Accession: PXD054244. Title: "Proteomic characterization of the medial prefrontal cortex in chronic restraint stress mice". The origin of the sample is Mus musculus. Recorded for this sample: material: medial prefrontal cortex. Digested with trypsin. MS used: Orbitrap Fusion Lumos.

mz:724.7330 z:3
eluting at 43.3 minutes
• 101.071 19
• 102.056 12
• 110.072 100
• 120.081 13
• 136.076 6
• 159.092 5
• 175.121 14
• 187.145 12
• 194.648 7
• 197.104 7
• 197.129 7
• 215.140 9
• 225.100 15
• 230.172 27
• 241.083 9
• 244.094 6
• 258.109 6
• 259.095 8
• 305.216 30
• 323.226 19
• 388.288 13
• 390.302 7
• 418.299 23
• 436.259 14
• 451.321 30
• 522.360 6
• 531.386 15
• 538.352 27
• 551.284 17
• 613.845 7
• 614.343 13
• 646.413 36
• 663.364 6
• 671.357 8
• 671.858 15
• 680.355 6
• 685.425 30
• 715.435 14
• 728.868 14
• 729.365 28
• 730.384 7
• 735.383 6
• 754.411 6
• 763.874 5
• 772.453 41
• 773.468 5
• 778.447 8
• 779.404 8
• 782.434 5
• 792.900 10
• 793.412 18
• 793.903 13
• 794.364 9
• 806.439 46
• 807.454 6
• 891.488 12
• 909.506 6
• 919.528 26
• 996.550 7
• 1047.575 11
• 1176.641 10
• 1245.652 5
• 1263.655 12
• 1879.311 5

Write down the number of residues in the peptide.
The peptide has 13 residues.

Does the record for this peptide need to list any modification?
Yes - a TMTpro tag on the N-terminus, carbamidomethylation on C4 and a TMTpro tag on K13.

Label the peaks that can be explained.
451.321 y1 +K(+304.21); 538.352 y2 +S; 685.425 y3 +F; 772.453 y4 +S; 909.506 y5 +H; 996.550 y6 +S; 763.874 y10++; 418.299 b1 +(+304.21)-L; 531.386 b2 +L; 646.413 b3 +D; 806.439 b4 +C(+57.02); 919.528 b5 +L; 1047.575 b6 +Q; 1176.641 b7 +E; 1263.655 b8 +S; 891.488 y5-H2O; 1245.652 b8-H2O; 735.383 b10-H2O++; 390.302 a1; 778.447 a4; 197.104 int SH-CO; 225.100 int SH; 258.109 int QE; 101.071 immonium Q; 102.056 immonium E; 110.072 immonium H; 120.081 immonium F; 305.216 whole tag

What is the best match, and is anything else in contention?
(+304.21)-LLDC(+57.02)LQESHSFSK(+304.21)
ID confidence: very likely

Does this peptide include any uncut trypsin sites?
No, none.